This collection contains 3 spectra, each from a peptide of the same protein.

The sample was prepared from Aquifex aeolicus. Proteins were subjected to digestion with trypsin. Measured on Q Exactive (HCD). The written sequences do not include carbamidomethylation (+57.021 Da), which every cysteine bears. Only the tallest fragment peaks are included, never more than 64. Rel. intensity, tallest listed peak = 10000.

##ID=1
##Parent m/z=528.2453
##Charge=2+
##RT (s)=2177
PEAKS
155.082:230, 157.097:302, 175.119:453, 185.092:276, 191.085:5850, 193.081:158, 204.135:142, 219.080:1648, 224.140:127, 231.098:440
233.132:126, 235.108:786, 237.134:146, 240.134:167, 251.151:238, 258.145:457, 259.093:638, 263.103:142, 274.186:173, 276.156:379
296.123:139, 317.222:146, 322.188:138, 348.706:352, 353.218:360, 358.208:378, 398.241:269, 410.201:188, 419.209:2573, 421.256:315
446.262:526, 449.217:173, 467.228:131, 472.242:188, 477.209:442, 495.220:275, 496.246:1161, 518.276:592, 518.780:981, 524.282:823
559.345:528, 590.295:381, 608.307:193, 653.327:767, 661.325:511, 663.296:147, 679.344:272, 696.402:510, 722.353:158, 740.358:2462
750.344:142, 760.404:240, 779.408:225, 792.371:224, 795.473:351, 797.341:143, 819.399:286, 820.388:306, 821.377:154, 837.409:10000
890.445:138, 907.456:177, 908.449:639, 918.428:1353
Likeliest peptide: M[+15.9949]APSESYVR, almost certain
What each peak is:
b2-CH4SO+ 155.082
int(PS-CO) 157.097
y1+ 175.119
int(PS) 185.092
a2+ 191.085
b2+ 219.080
y2+ 274.186
y7-H2O++ 410.201
y7++ 419.209
precursor-CH4SO++ 496.246
y4+ 524.282
y5+ 653.327
int(PSESYV) 663.296
y6-H2O+ 722.353
y6+ 740.358
y7-H2O+ 819.399
y7-NH3+ 820.388
y7+ 837.409
y8-H2O+ 890.445
y8+ 908.449
Probable co-eluting peptide: EEVHLAVEK, 2+, precursor 527.28. Ions: b2+ 259.093, y2+ 276.156, y4+ 446.262, b4+ 495.220, y5+ 559.345, b5+ 608.307, b6+ 679.344, y6+ 696.402, y7+ 795.473, b8+ 907.456

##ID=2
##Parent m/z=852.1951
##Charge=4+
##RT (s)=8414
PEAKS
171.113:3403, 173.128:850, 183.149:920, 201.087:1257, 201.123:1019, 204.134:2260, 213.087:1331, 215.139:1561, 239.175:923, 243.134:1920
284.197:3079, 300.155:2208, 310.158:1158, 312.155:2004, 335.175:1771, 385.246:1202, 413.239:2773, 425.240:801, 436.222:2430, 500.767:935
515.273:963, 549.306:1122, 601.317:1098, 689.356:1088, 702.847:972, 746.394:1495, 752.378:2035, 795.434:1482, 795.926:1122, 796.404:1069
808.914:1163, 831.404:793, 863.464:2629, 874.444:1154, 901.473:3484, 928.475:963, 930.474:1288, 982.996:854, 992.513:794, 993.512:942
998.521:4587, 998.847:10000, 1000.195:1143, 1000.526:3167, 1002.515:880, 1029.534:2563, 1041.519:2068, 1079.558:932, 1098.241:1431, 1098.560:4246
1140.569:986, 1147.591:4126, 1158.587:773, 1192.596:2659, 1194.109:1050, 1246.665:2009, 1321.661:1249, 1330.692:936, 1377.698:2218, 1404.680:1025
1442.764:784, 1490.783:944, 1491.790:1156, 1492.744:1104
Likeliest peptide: IGIEPIYDRGEVVYPDVIMVFHSQVITMGK, almost certain
What each peak is:
b2+ 171.113
y2+ 204.134
int(PD) 213.087
int(IT) 215.139
int(IE) 243.134
b3+ 284.197
int(GIE) 300.155
int(PDV) 312.155
y3+ 335.175
a4+ 385.246
b4+ 413.239
int(PDVI) 425.240
y4+ 436.222
y9++ 500.767
y5+ 549.306
y16+++ 601.317
y12++ 689.356
y14++ 795.434
y8+ 863.464
b8+ 901.473
y24+++ 928.475
y17++ 982.996
y26+++ 998.521
y26+++ M+1 998.847
y9+ 1000.526
y27+++ 1041.519
y29+++ 1098.241
y10+ 1147.591
y11+ 1246.665
y12+ 1377.698
y13+ 1490.783
y13+ M+1 1491.790

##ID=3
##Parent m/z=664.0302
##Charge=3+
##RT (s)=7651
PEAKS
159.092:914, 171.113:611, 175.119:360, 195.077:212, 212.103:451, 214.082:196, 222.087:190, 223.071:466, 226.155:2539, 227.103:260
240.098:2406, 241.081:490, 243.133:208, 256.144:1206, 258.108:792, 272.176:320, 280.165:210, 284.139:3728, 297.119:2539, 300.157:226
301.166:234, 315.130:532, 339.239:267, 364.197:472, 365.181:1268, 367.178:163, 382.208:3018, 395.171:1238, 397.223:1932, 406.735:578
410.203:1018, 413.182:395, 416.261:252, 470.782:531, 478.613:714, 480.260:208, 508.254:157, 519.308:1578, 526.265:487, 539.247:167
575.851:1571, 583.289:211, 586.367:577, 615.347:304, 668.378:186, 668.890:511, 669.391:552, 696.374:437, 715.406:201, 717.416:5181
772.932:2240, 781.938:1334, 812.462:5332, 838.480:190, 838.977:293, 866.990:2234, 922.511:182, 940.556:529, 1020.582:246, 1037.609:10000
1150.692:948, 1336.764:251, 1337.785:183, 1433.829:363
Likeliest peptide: EQGIEPWLPKPEAVLQR, almost certain
What each peak is:
imm. W 159.092
int(GI) 171.113
y1+ 175.119
int(PK) 226.155
int(EP) 227.103
b2-H2O+ 240.098
b2-NH3+ 241.081
int(IE) 243.133
int(PW-CO) 256.144
b2+ 258.108
int(PW) 284.139
b3-H2O+ 297.119
int(GIE) 300.157
b3+ 315.130
int(LPK) 339.239
int(EPW-H2O) 395.171
int(PWL) 397.223
y7++ 406.735
b4-H2O+ 410.203
int(EPW) 413.182
y3+ 416.261
y8++ 470.782
y9++ 519.308
int(IEPW) 526.265
b5-H2O+ 539.247
y10++ 575.851
y5+ 586.367
y11++ 668.890
y11++ M+1 669.391
y6+ 715.406
y12++ 717.416
y13-H2O++ 772.932
y13++ 781.938
y7+ 812.462
y14++ 838.480
y14++ M+1 838.977
y15++ 866.990
y16-NH3++ 922.511
y8+ 940.556
y9-NH3+ 1020.582
y9+ 1037.609
y10+ 1150.692
y11+ 1336.764
y12+ 1433.829

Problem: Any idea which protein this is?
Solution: Ferredoxin oxidoreductase gamma subunit (forG1, O67256).

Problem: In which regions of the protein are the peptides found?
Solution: MAPSESYVR (51-59), IGIEPIYDRGEVVYPDVIMVFHSQVITMGK (60-89), EQGIEPWLPKPEAVLQR (224-240).

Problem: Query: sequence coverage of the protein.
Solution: The protein has 241 residues and they cover 56 of them (23%).